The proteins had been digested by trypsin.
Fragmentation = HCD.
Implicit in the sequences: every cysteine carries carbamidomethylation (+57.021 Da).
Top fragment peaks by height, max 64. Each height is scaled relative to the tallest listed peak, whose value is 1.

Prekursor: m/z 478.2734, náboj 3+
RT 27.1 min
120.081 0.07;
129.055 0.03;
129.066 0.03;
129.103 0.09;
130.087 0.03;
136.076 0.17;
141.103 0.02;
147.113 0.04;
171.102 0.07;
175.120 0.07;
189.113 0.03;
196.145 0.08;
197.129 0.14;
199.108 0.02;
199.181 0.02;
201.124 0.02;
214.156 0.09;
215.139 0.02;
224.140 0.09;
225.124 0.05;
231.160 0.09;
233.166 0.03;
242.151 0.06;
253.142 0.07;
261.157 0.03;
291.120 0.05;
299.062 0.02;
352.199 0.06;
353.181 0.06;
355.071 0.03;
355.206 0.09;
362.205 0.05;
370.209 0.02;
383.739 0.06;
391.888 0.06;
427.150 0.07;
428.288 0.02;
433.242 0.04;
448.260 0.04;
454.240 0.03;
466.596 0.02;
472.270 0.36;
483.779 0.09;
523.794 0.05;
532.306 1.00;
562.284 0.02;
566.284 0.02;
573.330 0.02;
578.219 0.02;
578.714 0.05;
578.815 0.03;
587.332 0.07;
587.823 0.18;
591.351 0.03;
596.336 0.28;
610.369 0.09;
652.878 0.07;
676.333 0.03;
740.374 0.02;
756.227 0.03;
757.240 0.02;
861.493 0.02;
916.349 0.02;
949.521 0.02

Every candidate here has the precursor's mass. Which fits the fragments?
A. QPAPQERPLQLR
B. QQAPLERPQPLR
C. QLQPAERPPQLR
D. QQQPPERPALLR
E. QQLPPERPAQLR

It's C: QLQPAERPPQLR.

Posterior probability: 0.99
Labelled peaks: y1 (175.120) | a2 (214.156) | b2-H2O (224.140) | b2-NH3 (225.124) | b2 (242.151) | b3-H2O (352.199) | b3-NH3 (353.181) | y9^3 (355.206) | b3 (370.209) | y6^2 (383.739) | y7^2 (448.260) | internal PAER (454.240) | p-H2O^3 (472.270) | y8^2 (483.779) | y9-NH3^2 (523.794) | y9^2 (532.306) | y10-H2O^2 (587.332) | y10-NH3^2 (587.823) | y10^2 (596.336) | y5 (610.369) | y11^2 (652.878) | y8-NH3 (949.521)